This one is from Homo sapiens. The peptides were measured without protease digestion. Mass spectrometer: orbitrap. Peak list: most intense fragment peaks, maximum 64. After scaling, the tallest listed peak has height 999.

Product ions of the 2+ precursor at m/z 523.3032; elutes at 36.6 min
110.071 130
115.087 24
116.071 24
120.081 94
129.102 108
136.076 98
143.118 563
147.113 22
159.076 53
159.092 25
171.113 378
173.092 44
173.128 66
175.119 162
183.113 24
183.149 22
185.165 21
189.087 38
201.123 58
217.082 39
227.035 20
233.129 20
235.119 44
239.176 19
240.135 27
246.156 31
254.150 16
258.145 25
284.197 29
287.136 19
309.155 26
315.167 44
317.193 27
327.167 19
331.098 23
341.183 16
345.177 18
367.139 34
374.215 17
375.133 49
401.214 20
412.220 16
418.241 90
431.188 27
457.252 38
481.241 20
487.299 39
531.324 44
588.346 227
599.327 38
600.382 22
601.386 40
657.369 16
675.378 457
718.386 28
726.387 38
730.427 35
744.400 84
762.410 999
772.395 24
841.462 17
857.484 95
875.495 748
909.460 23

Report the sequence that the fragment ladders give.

The precursor is at m/z 523.3032, its charge is 2+, and its neutral mass is 1044.592 Da.

For the y series, read from the C-terminus and start from water plus a proton (19.018):
y1 175.119: +156.101 = R
y2 246.156: +71.037 = A
y3 317.193: +71.037 = A
y4 418.241: +101.048 = T
y5 531.324: +113.083 = L/I
y6 588.346: +57.022 = G
y7 675.378: +87.032 = S
y8 762.410: +87.032 = S
y9 875.495: +113.085 = L/I
How far from the last y ion to MH+? 170.10 = maybe A + V, or G + L/I; order not shown

The b series goes from the N-terminus, and its starting value is a proton (1.007):
b2 171.113: +170.106 = maybe A + V, or G + L/I; order not shown
b3 284.197: +113.084 = L/I

Partial sequence: [170.106]LSSGLTAAR. L = Leu or Ile.

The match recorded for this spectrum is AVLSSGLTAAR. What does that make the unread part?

170.106 = AV (calculated 170.106)
Peptide mass: 1044.593 Da (calculated).

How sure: 99%
Peak assignments: y8 762.410, y9 875.495, a2 143.118, y7 675.378, b2 171.113, y6 588.346, y1 175.119, y9-H2O 857.484, y4 418.241, y8-H2O 744.400, internal LS-CO 173.128, internal LS 201.123, y5 531.324, internal TA 173.092, y2 246.156, b3 284.197, y3 317.193, internal SGL-H2O 240.135, internal SGL 258.145, internal LS-H2O 183.113, y4-NH3 401.214, internal LSSG 345.177, y7-H2O 657.369